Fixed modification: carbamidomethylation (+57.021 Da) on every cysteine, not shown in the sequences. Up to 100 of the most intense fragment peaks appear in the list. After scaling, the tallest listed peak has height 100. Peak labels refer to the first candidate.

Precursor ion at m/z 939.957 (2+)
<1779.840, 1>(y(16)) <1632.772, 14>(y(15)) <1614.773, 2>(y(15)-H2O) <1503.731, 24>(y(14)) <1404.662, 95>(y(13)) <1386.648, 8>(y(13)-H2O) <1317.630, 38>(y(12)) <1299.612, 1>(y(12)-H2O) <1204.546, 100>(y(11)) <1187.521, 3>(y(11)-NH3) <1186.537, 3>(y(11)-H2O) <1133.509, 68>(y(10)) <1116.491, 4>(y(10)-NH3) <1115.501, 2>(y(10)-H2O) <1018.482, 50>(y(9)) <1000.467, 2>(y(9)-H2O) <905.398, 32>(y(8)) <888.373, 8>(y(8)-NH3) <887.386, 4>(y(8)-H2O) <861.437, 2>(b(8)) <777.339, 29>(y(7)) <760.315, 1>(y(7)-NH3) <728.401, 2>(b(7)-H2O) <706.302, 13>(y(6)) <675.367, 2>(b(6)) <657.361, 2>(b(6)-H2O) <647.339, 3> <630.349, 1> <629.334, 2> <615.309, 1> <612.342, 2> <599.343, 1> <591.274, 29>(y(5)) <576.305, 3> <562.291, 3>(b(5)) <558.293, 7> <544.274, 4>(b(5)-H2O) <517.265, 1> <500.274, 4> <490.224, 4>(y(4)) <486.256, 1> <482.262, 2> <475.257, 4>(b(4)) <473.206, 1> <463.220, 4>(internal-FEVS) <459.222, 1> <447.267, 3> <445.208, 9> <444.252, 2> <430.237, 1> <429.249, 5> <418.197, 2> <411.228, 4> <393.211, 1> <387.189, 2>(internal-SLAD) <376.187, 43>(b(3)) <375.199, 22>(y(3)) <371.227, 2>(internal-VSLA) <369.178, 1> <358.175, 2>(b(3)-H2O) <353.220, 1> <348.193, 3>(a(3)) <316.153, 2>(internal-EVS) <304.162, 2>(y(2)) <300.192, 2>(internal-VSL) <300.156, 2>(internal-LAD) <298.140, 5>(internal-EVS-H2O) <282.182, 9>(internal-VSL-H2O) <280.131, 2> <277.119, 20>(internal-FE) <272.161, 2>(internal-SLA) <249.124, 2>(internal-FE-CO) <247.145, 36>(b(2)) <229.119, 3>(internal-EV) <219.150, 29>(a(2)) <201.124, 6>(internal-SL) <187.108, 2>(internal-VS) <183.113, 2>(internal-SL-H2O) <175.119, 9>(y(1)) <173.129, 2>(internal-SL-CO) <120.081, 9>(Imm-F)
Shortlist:
1) VFEVSLADLQADTDAER (confidence 99%)
Modified residues: none
Monoisotopic mass: 1877.9007 Da
Matched intensity: 93%
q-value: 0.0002
Protein match: Small ribosomal subunit protein eS1 (Q95V35)
Species: Spodoptera frugiperda
Measured neutral mass: 1877.899 Da
Residues whose order the peaks leave open: none

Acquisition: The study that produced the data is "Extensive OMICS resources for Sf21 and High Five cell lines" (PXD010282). The study's record names Spodoptera frugiperda and Trichoplusia ni. The sample: strain: High Five; material: cells; extract: tryptic peptides, high pH reversed-phase prefractionated; method: MaxQuant Andromeda peak list, HCD FTMS. The sample was digested using trypsin. Fragment peaks have been charge-reduced to 1+ wherever their charge could be determined.